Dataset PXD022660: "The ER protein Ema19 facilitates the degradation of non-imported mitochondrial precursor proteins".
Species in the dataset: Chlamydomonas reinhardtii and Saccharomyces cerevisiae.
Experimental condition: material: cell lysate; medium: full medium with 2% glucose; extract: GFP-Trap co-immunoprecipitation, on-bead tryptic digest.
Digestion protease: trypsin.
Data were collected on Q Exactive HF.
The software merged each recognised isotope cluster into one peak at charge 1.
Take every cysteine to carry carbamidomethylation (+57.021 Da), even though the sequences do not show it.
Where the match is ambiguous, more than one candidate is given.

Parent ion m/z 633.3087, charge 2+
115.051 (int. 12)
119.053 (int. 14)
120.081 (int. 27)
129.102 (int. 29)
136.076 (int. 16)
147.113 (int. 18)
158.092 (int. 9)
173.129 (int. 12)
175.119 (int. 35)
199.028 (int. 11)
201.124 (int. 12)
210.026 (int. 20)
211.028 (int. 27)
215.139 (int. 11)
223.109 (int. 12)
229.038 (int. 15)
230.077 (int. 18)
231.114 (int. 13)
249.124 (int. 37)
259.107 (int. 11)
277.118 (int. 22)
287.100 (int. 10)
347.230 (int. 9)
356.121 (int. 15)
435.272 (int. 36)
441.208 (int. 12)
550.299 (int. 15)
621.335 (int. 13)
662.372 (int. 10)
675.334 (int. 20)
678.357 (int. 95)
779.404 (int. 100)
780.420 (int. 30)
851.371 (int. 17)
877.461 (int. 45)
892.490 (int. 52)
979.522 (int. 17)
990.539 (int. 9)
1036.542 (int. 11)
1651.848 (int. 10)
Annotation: 175.12 [y1 +R], 435.27 [y3 +LF], 550.30 [y4 +D], 621.34 [y5 +A], 678.36 [y6 +G], 779.40 [y7 +T], 892.49 [y8 +L], 979.52 [y9 +S], 1036.54 [y10 +G], 115.05 [b2 +GG], 230.08 [b3 +D], 287.10 [b4 +G], 158.09 [y1-NH3], 356.12 [b5-H2O], 173.13 [internal SL-CO], 201.12 [internal SL], 215.14 [internal LT], 120.08 [immonium F]
Candidate sequences: {"GGDGSLTGADLFR": 0.99}
Calculated mass: 1264.6048 Da
Error: -1.5 ppm
Explained intensity: 55%
Cleavages seen: 10 of 12
Observed mass: 1264.603 Da
Cleavage: one end was not made by the enzyme